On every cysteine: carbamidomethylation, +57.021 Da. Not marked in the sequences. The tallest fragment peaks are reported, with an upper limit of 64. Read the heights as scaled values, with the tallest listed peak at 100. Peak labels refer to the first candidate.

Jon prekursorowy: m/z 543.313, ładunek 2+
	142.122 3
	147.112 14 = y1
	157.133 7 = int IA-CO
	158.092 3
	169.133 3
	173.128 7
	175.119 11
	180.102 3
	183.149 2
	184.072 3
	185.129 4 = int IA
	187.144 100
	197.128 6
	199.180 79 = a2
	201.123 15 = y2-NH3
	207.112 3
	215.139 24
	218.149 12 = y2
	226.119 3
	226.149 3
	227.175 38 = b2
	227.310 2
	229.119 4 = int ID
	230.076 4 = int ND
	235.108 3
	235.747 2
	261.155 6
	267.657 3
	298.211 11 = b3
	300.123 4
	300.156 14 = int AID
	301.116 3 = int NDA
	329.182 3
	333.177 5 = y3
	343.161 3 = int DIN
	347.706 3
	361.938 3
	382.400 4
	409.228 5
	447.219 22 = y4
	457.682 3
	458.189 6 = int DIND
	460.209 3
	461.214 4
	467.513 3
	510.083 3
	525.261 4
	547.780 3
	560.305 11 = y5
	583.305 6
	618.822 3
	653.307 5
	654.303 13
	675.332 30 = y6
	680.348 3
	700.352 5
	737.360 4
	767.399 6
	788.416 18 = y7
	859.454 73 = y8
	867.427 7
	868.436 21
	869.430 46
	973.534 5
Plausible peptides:
* IIAIDINDAK, 99%
Elemental formula: C48H84N12O16
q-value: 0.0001
Protein: S-(hydroxymethyl)glutathione dehydrogenase (B9G79_14005, A0A1Z3NAY1)
Protein positions: 214-223
Neutral mass: 1084.611 Da

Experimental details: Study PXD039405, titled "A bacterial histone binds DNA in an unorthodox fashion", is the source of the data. Recorded for this sample: organism: Bdellovibrio bacteriovorus; material: cells; extract: whole cell extract; method: Q Exactive, HCD, 120 min gradient. The protease here was trypsin. Ion dissociation was performed by HCD.